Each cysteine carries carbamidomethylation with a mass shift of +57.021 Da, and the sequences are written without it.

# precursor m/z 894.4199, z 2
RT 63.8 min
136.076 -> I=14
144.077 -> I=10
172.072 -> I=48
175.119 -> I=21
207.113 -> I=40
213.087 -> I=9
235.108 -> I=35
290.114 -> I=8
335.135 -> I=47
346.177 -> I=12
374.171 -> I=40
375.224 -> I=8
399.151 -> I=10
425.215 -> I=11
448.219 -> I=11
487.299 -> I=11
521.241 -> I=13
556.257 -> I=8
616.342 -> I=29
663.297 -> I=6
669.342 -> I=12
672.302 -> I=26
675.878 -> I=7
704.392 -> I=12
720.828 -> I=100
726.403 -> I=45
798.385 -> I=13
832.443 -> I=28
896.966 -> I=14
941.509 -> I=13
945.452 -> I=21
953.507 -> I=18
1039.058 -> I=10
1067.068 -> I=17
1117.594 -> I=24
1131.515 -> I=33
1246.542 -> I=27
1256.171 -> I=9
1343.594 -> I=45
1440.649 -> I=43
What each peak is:
y12++	720.828
y11+	1343.594
y12+	1440.649
a2+	207.113
b2+	235.108
y9+	1131.515
y10+	1246.542
y11++	672.302
y7+	945.452
y1+	175.119
immonium Y	136.076
FELM internal	521.241
y6+	798.385
y5+	669.342
y3+	425.215
PDGE internal	399.151
PD internal	213.087
y4+	556.257
y11-H2O++	663.297
Sequences that fit:
1. SFIPPDGEFELMSYR | 99%
Molecular formula: C82H118N18O25S | Calculated mass: 1786.8236 Da | Intensity explained: 54% | Source protein: AP-1 complex subunit mu-1 (AP1M1, Q9BXS5) | Taxon: Homo sapiens

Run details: The sample under study is from Homo sapiens. MS/MS fragmentation: HCD.